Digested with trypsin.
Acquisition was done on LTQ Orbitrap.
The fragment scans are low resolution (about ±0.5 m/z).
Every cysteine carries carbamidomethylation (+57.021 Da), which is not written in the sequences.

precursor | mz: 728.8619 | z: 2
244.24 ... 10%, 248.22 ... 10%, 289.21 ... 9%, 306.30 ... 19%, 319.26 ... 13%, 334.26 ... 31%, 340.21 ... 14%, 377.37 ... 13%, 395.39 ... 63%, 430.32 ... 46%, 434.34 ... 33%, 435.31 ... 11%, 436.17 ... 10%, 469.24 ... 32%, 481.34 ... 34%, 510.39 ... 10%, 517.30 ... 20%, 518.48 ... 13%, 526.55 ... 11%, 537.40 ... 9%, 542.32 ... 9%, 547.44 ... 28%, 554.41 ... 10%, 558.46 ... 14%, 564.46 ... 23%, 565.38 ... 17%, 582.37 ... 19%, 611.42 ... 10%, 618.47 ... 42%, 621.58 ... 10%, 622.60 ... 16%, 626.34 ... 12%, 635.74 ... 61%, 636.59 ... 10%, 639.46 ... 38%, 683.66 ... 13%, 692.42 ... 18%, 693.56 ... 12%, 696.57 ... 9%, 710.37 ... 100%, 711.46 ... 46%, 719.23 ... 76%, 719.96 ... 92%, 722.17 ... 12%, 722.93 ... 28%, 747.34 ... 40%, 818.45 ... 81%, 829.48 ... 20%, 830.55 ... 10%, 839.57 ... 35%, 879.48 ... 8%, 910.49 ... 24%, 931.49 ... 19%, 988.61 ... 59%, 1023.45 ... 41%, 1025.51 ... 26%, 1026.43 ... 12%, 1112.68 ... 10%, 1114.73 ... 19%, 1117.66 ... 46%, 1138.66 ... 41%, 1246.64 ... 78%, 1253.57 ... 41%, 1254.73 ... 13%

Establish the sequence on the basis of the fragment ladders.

The neutral mass calculated from the precursor m/z 728.8619 and charge 2+ is 1455.709 Da.

y ions: C-terminus first, starting mass water plus a proton (19.018):
y? 319.26: +300.24 = perhaps H + Y, or N + W (order unknown)
y? 434.34: +115.08 = D
y? 547.44: +113.10 = L/I
y? 618.47: +71.03 = A
y? 747.34: +128.87 = E
y? 818.45: +71.11 = A
y? 931.49: +113.04 = L/I
y? 988.61: +57.12 = G
y? 1117.66: +129.05 = E
y? 1246.64: +128.98 = E
From: last y ion; to: whole peptide (MH+); difference: 210.08 = perhaps L/I + P (order unknown)

b series read N-terminus first; origin at a proton (1.007):
b? 340.21: +339.20 = an unassigned stretch
b? 469.24: +129.03 = E
b? 526.55: +57.31 = G
b? 639.46: +112.91 = L/I
b? 710.37: +70.91 = A
b? 839.57: +129.20 = E
b? 910.49: +70.92 = A
b? 1023.45: +112.96 = L/I
b? 1138.66: +115.21 = D
b? 1253.57: +114.91 = D
Beyond the last b ion, up to the whole peptide (MH+, less water): 185.14 = perhaps A + N, or G + K/Q (order unknown)

Partial sequence: [gap 210.08]EEGLAEALDD[gap 185.14]. Each L may be isoleucine.

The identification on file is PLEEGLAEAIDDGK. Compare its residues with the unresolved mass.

210.08 Da is PL, whose residues add up to 210.137.
185.14 Da is GK, whose residues add up to 185.116.
Peptide mass: 1455.709 Da (calculated).

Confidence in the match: high
Fragment ions: y3 (319.26) | b3 (340.21) | y4 (434.34) | y4 isotope (435.31) | b4 (469.24) | b5 (526.55) | y5 (547.44) | a6 (611.42) | y6 (618.47) | b6-H2O (621.58) | b6 (639.46) | b7-H2O (692.42) | b7 (710.37) | b7 isotope (711.46) | precursor-H2O 2+ (719.96) | y7 (747.34) | y8 (818.45) | b8 (839.57) | b9 (910.49) | y9 (931.49) | y10 (988.61) | b10 (1023.45) | y11 (1117.66) | b11 (1138.66) | y12 (1246.64) | b12 (1253.57) | b12 isotope (1254.73)